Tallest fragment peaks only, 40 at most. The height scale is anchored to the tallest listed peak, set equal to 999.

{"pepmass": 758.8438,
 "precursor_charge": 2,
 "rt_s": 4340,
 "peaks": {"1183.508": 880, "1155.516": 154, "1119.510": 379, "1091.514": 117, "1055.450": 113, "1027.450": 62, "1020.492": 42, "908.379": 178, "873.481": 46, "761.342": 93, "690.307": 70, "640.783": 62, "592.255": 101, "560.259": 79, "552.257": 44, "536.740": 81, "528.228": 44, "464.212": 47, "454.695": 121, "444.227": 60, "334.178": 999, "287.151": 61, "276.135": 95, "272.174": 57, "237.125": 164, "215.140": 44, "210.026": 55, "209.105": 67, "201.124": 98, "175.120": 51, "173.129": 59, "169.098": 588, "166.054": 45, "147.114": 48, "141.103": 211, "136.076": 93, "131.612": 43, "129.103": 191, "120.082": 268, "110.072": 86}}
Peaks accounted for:
- y2 +AF, 237.125
- y3 +P, 334.178
- b3 +FRC(+57.02), 464.212
- b5 +PE, 690.307
- b6 +A, 761.342
- b7 +M(+15.99), 908.379
- b7^2, 454.695
- b8 +F, 1055.450
- b8^2, 528.228
- b9 +Q, 1183.508
- b9^2, 592.255
- b10^2 +P, 640.783
- y4-H2O, 444.227
- b2-NH3, 287.151
- b9-CH4SO, 1119.510
- a8, 1027.450
- a9, 1155.516
- internal PA-CO, 141.103
- internal PA, 169.098
- internal FQ, 276.135
- Imm-F, 120.082
Call: FRC(+57.02)PEAM(+15.99)FQPAF
Confidence in the match: high, 99%
Calculated monoisotopic mass: 1515.6639 Da | Bond coverage: 7 of 11 | Observed mass: 1515.673 Da | Peptide ends: one end was not made by the enzyme

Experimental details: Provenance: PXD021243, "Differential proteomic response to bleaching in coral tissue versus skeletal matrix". The sample: organism: Montipora capitata; material: skeletal matrix; treatment: non-bleached. Protein digestion was performed with trypsin. Mass spectrometer Q Exactive, fragmentation HCD.